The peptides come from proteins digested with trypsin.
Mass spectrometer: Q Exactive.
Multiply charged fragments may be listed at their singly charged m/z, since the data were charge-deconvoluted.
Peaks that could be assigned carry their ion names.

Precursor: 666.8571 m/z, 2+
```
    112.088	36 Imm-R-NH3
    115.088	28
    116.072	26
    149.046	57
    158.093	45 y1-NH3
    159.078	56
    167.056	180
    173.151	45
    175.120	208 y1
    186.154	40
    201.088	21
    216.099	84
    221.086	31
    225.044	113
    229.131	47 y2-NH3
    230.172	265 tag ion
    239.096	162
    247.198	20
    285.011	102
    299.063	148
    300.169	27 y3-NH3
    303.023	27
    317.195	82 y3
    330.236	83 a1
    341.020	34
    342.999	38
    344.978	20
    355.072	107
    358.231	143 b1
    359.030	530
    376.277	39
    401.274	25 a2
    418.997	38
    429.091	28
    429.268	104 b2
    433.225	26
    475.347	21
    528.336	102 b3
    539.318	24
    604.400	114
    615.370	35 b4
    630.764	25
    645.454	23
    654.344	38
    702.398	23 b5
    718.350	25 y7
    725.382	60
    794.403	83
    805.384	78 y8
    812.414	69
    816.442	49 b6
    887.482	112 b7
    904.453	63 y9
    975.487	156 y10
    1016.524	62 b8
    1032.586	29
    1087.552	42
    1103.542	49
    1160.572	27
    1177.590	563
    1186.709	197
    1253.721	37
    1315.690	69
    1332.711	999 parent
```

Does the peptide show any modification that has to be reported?
Yes, the peptide bears a TMT 6/10/11-plex tag on the N-terminus.

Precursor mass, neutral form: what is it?
Subtract 1.00728 from the m/z and multiply the result by 2: 1331.700 Da.

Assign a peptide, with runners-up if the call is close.
(+229.16)-QAVSSNAEAAR (99%)

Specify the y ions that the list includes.
y1, y3, y7, y8, y9 and y10.

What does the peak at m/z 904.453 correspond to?
The peak at m/z 904.453 is the ion y9, which here means the last 9 residues (VSSNAEAAR), charge 1+.

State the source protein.
Bifunctional chorismate mutase/prephenate dehydratase (pheA, Q0KDI2), residues 240 to 250.